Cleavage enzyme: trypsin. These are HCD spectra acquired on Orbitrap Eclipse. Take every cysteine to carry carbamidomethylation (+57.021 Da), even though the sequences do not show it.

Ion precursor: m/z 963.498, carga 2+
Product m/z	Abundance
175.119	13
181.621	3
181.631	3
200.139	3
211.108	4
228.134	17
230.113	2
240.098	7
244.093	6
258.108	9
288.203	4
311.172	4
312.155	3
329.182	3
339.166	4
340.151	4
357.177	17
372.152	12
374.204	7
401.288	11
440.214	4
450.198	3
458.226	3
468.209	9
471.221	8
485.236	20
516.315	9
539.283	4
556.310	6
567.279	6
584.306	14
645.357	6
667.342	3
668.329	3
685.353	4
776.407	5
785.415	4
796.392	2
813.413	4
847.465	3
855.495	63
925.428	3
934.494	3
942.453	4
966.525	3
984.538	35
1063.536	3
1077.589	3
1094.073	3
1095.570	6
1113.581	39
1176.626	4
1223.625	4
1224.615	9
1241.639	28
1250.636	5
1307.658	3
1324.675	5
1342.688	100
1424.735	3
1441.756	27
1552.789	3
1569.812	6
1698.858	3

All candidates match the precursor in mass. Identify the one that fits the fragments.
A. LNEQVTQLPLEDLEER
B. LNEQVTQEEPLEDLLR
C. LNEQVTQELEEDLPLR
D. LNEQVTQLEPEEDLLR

Best fit: B
b and y ion matches: 14 for A, 21 for B, 17 for C and 18 for D.

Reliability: secure
Fragment assignments: 175.119 is y1, 200.139 is a2, 211.108 is b2-17, 228.134 is b2, 230.113 is internal TQ, 240.098 is internal EQ-18, 244.093 is internal NE, 258.108 is internal EQ, 288.203 is y2, 329.182 is a3, 339.166 is b3-18, 340.151 is b3-17, 357.177 is b3, 372.152 is internal NEQ, 401.288 is y3, 458.226 is internal EQVT, 468.209 is b4-17, 471.221 is internal NEQV, 485.236 is b4, 516.315 is y4, 556.310 is a5, 567.279 is b5-17, 584.306 is b5, 645.357 is y5, 667.342 is b6-18, 668.329 is b6-17, 685.353 is b6, 776.407 is y13-18^2, 785.415 is y13^2, 796.392 is b7-17, 813.413 is b7, 855.495 is y7, 925.428 is b8-17, 942.453 is b8, 966.525 is y8-18, 984.538 is y8, 1095.570 is y9-18, 1113.581 is y9, 1223.625 is y10-18, 1224.615 is y10-17, 1241.639 is y10, 1324.675 is y11-18, 1342.688 is y11, 1424.735 is y12-17, 1441.756 is y12, 1552.789 is y13-17, 1569.812 is y13, 1698.858 is y14